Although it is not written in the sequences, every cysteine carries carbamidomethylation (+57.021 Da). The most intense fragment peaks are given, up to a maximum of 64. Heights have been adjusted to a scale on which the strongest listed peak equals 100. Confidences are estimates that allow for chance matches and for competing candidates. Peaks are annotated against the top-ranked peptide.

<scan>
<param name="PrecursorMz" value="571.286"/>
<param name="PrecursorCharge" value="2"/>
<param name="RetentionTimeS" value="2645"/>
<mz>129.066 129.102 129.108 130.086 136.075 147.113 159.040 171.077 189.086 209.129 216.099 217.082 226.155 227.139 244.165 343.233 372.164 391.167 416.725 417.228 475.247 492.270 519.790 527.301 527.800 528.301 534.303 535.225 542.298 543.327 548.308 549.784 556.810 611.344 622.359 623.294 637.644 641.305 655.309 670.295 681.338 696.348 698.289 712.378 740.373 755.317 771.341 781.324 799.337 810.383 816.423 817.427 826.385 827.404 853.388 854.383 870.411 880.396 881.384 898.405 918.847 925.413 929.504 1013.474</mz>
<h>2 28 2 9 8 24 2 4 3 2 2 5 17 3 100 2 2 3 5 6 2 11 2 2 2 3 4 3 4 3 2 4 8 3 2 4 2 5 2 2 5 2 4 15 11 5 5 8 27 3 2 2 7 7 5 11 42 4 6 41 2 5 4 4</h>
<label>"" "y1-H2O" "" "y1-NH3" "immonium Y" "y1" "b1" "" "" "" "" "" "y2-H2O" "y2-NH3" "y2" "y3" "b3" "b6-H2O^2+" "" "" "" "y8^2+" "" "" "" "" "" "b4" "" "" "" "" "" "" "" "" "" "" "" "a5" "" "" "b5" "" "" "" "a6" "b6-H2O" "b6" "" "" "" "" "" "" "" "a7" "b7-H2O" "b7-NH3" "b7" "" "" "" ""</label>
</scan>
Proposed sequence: [Carbamyl]-DGRYYTVPK
Posterior probability: 0.80
Observed mass: 1140.557 Da

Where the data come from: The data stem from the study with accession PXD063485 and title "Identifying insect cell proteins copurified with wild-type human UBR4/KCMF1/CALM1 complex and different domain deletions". Source species: Trichoplusia ni. The enzyme used for digestion was trypsin. Recorded with HCD fragmentation (instrument: Orbitrap Exploris 480).